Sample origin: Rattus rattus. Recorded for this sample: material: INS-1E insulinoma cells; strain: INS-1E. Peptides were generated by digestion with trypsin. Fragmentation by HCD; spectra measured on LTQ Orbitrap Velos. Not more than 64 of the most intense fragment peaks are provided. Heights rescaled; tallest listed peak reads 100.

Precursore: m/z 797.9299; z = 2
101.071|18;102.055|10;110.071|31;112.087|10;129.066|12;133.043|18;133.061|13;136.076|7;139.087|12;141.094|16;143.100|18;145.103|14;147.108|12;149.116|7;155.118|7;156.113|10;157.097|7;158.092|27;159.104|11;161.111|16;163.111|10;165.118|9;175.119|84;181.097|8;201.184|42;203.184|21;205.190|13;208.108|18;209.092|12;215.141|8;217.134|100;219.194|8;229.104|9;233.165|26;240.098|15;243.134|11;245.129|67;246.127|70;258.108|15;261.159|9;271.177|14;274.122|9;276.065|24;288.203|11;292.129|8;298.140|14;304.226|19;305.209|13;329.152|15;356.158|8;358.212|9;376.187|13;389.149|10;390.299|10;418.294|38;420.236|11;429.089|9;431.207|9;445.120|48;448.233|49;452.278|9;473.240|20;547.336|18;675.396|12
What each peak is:
* 175.119 = y1
* 288.203 = y2
* 448.233 = y3
* 418.294 = b1
* 547.336 = b2
* 675.396 = b3
* 158.092 = y1-NH3
* 271.177 = y2-NH3
* 431.207 = y3-NH3
* 390.299 = a1
* 358.212 = int PFI
* 376.187 = int FID
* 389.149 = int IDC[+57.0215]
* 473.240 = int PFID
* 101.071 = Q immonium
* 102.055 = E immonium
* 112.087 = R-NH3 immonium
* 133.043 = C(cam) immonium
* 305.209 = whole tag
Interpretation: [+304.2054]-LEQPFIDC[+57.0215]IR
Estimated probability: 99%
Other possibilities: none close
Modifications: an iTRAQ 8-plex tag on the N-terminus and carbamidomethylation on C8; Molecular formula: C64[13C]7H115N18[15N]O20S; Calculated mass: 1593.8492 Da; Mass error: -2.5 ppm; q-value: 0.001; Protein: Prolyl endopeptidase-like (Prepl, Q5HZA6); Position in protein: 152-161; Measured neutral mass: 1593.845 Da; Residues whose order the peaks leave open: P4-D7